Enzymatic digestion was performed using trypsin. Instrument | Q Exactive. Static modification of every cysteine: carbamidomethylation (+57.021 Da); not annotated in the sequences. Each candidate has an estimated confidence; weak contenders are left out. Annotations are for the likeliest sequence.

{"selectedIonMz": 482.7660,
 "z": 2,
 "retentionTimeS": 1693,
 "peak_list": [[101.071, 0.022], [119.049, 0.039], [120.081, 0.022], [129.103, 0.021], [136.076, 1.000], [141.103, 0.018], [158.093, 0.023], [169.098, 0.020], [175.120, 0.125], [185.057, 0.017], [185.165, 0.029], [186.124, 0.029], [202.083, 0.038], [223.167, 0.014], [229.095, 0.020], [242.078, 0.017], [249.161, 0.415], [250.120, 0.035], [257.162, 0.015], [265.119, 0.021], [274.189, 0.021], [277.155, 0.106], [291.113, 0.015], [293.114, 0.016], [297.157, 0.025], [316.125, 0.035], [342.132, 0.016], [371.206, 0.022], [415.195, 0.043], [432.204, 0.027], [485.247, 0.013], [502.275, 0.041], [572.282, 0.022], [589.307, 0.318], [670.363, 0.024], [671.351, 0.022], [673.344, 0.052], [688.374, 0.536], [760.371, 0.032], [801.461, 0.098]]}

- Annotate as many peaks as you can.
  175.120 -> y1; 274.189 -> y2; 502.275 -> y4; 589.307 -> y5; 688.374 -> y6; 801.461 -> y7; 277.155 -> b2; 158.093 -> y1-NH3; 257.162 -> y2-NH3; 371.206 -> y3-NH3; 485.247 -> y4-NH3; 572.282 -> y5-NH3; 670.363 -> y6-H2O; 671.351 -> y6-NH3; 249.161 -> a2; 202.083 -> SN internal; 229.095 -> NN internal; 316.125 -> SNN internal; 415.195 -> VSNN internal; 136.076 -> imm Y

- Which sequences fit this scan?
  YLVSNNVR
Match probability: 99%
Alternative assignments: nothing close

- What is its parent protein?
  Glyoxalase family protein (FUT82_05250, A0A0B7GVR9, Treponema phagedenis), residues 83 to 90.

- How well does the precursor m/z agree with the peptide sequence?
  Taking 482.7642 as the calculated m/z, the error equals +3.8 ppm.

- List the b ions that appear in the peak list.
  b2.